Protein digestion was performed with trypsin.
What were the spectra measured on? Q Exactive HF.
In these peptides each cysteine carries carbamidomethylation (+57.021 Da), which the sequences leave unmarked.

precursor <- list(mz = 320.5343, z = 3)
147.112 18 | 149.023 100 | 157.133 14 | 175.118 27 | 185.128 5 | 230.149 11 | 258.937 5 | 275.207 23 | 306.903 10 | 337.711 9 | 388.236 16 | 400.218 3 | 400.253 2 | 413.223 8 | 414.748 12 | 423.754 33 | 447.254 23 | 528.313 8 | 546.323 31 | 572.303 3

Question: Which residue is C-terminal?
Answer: Lysine, K.

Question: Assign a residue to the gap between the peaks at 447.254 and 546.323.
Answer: The residue matching the gap of 99.069 is valine (V), residue mass 99.068.

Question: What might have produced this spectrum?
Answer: LATKVGDKK - 99%

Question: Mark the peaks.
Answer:
* 147.112 = y1
* 275.207 = y2
* 447.254 = y4
* 546.323 = y5
* 337.711 = y6^2+
* 388.236 = y7^2+
* 423.754 = y8^2+
* 185.128 = b2
* 528.313 = y5-H2O
* 414.748 = y8-H2O^2+
* 157.133 = a2
* 230.149 = internal-TK
* 400.218 = internal-KVGD
* 400.253 = internal-ATKV

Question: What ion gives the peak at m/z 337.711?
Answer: Ion: y6^2+. m/z: 337.711. Corresponds to the last 6 residues (KVGDKK), charge 2+.

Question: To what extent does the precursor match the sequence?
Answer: Compared with the calculated m/z (320.5343), the error amounts to -0.1 ppm.

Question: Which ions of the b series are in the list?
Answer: b2.